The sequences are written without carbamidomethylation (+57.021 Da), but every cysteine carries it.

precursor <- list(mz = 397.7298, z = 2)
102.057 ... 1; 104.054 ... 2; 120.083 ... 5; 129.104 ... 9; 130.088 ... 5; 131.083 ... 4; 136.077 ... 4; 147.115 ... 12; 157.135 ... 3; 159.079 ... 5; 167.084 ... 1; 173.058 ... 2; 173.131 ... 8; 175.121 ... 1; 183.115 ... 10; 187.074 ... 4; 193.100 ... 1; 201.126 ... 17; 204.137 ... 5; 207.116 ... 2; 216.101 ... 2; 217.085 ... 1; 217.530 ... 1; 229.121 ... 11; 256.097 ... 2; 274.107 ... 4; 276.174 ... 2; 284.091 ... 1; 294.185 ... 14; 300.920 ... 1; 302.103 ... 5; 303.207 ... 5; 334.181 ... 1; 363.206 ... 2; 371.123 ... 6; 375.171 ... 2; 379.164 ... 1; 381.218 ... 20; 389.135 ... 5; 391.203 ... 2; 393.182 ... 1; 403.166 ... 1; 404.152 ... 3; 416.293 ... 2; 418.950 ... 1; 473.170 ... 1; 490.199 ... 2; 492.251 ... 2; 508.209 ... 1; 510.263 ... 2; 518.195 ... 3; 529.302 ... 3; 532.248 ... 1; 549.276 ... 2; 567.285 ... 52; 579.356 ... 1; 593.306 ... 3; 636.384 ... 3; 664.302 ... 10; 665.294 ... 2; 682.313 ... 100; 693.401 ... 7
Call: TGGYIVGK
Posterior probability: 0.90
Alternative assignments: none
Mods: none
Molecular formula: C36H59N9O11
Calculated mass: 793.4334 Da
Explained intensity: 17%
Bond coverage: 7 of 7
Precursor neutral mass: 793.445 Da
Annotated peaks: 129.104 [y1-H2O+], 130.088 [y1-NH3+], 131.083 [a2+], 136.077 [imm. Y], 147.115 [y1+], 159.079 [b2+], 204.137 [y2+], 216.101 [b3+], 303.207 [y3+], 379.164 [b4+], 416.293 [y4+], 492.251 [b5+], 579.356 [y5+], 636.384 [y6+], 693.401 [y7+]
Looks chimeric with: IDGESFK [z=2] - 229.121 [b2+], 294.185 [y2+], 381.218 [y3+], 510.263 [y4+], 567.285 [y5+], 682.313 [y6+]

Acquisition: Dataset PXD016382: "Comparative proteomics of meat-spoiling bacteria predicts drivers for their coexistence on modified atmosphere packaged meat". The sample: material: bacterial cells; medium: meat simulation medium; time: exponential growth phase. Proteins were subjected to digestion with trypsin. Peptides were fragmented with HCD and the spectra were recorded on Q Exactive HF-X.